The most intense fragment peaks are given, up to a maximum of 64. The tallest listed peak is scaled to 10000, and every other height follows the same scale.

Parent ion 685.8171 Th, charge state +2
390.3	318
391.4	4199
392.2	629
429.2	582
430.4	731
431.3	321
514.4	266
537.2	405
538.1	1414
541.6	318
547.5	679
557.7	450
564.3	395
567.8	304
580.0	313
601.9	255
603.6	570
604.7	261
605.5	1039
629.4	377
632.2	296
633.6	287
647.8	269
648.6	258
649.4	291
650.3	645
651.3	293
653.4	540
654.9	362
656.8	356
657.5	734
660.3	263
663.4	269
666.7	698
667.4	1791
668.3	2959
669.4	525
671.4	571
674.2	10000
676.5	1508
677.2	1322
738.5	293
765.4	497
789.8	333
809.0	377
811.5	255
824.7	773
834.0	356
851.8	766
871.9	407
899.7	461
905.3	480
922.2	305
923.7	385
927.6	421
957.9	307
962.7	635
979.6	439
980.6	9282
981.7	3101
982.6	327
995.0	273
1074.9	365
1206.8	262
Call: FEIGDDFGVPGAF
Confidence in the match: 55%
Other possibilities: other (prob. 45%)
Ions assigned: b9 at 980.6, y4 at 391.4, precursor-H2O^2+ at 677.2, b7 at 824.7, y6 at 547.5, b9-H2O at 962.7, y4 iso1 at 392.2, b3 at 390.3

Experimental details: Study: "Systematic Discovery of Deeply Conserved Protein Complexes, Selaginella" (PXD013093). The sample derives from Selaginella moellendorffii. The digesting enzyme was trypsin. Acquisition was done on Orbitrap Fusion Lumos. Low-resolution MS/MS; allow 0.5 m/z on fragment masses.